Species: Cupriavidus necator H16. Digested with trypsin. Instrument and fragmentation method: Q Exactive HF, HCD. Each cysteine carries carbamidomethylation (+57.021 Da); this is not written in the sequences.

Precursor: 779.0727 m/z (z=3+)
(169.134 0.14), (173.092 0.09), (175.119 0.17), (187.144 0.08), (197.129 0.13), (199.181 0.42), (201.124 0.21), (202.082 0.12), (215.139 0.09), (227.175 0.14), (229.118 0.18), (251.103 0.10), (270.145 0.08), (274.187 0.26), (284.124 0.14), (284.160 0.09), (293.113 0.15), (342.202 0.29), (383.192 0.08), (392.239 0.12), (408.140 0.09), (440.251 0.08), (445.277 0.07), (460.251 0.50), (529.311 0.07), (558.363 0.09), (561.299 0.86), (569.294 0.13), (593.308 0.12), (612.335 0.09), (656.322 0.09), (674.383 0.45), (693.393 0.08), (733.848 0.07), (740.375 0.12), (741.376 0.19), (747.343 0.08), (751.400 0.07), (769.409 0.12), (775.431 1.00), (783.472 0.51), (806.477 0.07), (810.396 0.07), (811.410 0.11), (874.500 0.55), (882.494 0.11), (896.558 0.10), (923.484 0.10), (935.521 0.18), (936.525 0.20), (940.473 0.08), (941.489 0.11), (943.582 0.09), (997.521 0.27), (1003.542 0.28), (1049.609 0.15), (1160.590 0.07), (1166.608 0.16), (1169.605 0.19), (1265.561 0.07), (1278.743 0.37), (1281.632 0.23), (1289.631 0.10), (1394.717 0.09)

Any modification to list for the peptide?
Negative.

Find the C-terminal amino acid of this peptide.
R = arginine.

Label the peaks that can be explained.
169.13 internal-PV-28; 173.09 b2; 175.12 y1; 187.14 internal-TL-28; 197.13 internal-PV; 199.18 internal-LL-28; 201.12 internal-SL; 215.14 internal-TL; 227.18 internal-LL; 229.12 internal-VE; 270.15 b3; 274.19 y2; 284.16 internal-PVS; 293.11 internal-YE; 342.20 internal-LLD; 408.14 internal-DYE; 440.25 internal-PVSGV; 460.25 y4; 561.30 y5; 569.29 internal-PVSGVE; 612.34 b7; 674.38 y6; 741.38 b8; 775.43 y7; 810.40 b9-18; 874.50 y8; 923.48 b10-18; 941.49 b10; 1003.54 y9; 1166.61 y10; 1169.61 b12; 1281.63 y11; 1394.72 y12

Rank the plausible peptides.
TAPVSGVESLLDYEVTLTGEVR (0.99)

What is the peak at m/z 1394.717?
The ion at m/z 1394.717 is y12, corresponding to the last 12 residues (LDYEVTLTGEVR), charge 1+.